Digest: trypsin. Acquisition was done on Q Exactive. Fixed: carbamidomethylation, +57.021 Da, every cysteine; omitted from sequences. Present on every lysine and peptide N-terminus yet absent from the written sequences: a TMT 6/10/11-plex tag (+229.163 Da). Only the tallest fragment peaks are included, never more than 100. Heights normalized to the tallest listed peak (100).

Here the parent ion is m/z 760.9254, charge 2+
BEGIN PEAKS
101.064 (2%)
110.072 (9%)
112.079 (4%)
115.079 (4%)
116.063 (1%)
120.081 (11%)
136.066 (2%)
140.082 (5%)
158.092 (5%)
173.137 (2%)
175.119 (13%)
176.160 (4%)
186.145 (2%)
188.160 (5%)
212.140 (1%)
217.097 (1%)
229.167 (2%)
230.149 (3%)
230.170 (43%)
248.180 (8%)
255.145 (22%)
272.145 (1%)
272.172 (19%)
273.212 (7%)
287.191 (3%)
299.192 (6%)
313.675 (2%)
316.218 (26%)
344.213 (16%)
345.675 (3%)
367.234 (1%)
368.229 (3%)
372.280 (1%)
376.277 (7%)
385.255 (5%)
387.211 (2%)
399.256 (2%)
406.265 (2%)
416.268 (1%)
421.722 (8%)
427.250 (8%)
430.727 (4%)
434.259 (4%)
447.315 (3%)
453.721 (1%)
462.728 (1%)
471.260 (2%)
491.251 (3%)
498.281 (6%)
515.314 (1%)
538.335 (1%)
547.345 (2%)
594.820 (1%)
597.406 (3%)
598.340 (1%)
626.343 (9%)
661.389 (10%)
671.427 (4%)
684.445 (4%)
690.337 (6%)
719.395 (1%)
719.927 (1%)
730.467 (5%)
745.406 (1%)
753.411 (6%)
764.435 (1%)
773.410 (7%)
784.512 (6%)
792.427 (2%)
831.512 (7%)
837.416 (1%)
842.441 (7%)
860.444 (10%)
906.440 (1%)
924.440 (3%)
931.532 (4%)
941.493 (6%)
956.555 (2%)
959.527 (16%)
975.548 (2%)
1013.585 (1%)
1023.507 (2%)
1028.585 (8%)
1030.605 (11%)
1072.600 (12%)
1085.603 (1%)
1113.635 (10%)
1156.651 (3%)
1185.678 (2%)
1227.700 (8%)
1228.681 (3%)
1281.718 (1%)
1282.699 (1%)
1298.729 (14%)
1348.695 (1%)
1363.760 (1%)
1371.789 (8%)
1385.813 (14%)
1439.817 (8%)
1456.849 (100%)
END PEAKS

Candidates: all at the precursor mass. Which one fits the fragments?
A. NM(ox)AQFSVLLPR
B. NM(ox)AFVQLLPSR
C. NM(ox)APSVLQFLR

Select A (NM(ox)AQFSVLLPR).

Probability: 99%
What each peak is: 120.081 imm F, 158.092 y1-NH3, 175.119 y1, 230.170 cleaved tag, 255.145 y2-NH3, 272.172 y2, 316.218 a1, 344.213 b1, 368.229 y3-NH3, 385.255 y3, 427.250 b2-CH4SO, 491.251 b2, 597.406 y5, 626.343 b4-CH4SO, 684.445 y6, 690.337 b4, 773.410 b5-CH4SO, 831.512 y7, 837.416 b5, 860.444 b6-CH4SO, 906.440 b6-H2O, 924.440 b6, 1013.585 y9-NH3, 1023.507 b7, 1030.605 y9, 1072.600 b8-CH4SO, 1113.635 y10-CH4SO, 1185.678 b9-CH4SO